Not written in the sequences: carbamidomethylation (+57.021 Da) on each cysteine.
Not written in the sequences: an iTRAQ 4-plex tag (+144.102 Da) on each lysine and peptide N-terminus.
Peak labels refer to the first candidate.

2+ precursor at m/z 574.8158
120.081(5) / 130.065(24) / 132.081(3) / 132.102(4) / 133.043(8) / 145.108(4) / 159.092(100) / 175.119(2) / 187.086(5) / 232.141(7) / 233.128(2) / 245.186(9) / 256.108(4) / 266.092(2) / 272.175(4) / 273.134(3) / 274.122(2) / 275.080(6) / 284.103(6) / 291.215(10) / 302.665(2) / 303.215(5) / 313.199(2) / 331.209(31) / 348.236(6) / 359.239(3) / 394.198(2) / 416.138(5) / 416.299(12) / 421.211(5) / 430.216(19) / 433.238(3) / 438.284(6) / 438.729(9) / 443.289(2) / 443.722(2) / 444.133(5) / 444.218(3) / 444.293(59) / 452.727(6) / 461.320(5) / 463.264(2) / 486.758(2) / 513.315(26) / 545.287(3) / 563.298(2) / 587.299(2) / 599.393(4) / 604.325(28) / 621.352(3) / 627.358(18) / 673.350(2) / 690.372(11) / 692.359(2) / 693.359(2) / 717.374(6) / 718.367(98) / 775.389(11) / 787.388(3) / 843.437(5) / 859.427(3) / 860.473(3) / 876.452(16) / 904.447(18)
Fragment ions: y1 +I 132.102; y2 +I 245.186; b1 +S 232.141; b2 +V 331.209; b3 +L 444.293; b4 +C 604.325; b5 +N 718.367; b6 +W 904.447; b2-H2O 313.199; a2 303.215; a3 416.299; a5 690.372; a6 876.452; internal LC 274.122; internal CN 275.080; immonium C(cam) 133.043; immonium W 159.092; whole tag 145.108
Top candidate: SVLCNWII
Conf.: 99%
Also possible: -
Backbone bonds with an ion: 7 of 7
Protein: F-actin-capping protein subunit alpha-3 (Capza3, P70190)
Residues: 292-299
Organism: Mus musculus
Neutral mass: 1147.617 Da

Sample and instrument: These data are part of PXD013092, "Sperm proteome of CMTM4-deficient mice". Source organism: Mus musculus. The sample: material: sperm; itraq mix: Cmtm4 knockout and wild type. Proteins were proteolysed with trypsin. Analysis was carried out on Q Exactive.